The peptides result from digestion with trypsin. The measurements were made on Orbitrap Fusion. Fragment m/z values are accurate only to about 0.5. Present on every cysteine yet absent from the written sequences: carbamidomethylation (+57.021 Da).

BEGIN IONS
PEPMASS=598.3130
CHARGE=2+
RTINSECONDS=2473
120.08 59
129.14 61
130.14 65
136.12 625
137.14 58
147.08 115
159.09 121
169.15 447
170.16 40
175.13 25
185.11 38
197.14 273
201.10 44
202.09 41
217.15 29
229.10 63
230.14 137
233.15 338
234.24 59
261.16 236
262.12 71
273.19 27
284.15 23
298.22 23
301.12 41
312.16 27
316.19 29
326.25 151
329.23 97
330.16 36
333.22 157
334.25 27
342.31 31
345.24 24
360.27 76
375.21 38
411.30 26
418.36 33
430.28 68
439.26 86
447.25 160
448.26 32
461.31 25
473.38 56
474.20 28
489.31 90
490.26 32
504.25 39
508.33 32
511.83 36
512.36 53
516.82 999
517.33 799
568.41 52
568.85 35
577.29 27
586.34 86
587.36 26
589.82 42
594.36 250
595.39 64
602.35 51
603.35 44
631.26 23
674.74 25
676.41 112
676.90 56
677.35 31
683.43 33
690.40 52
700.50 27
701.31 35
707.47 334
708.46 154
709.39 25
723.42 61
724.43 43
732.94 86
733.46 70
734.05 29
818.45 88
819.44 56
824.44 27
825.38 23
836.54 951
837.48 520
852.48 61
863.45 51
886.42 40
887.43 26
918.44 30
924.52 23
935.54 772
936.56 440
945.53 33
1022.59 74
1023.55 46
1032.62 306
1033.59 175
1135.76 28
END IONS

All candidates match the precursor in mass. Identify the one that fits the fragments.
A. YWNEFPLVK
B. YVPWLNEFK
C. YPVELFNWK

Result: C, YPVELFNWK. Match counts for b and y ions: 6 for A, 6 for B and 15 for C.

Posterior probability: 99%
Interpreted peaks:
| m/z | ion |
|---|---|
| 516.82 | y8²⁺ |
| 836.54 | y6 |
| 935.54 | y7 |
| 837.48 | y6+i |
| 936.56 | y7+i |
| 233.15 | a2 |
| 707.47 | y5 |
| 1032.62 | y8 |
| 594.36 | y4 |
| 261.16 | b2 |
| 1033.59 | y8+i |
| 447.25 | y3 |
| 333.22 | y2 |
| 708.46 | y5+i |
| 159.09 | immonium W |
| 147.08 | y1 |
| 489.31 | b4 |
| 818.45 | y6-H2O |
| 360.27 | b3 |
| 430.28 | y3-NH3 |
| 130.14 | y1-NH3 |
| 595.39 | y4+i |
| 129.14 | y1-H2O |
| 120.08 | immonium F |
| 690.40 | y5-NH3 |
| 863.45 | b7 |
| 602.35 | b5 |
| 490.26 | b4+i |
| 448.26 | y3+i |
| 342.31 | b3-H2O |
| 316.19 | y2-NH3 |
| 577.29 | y4-NH3 |
| 461.31 | a4 |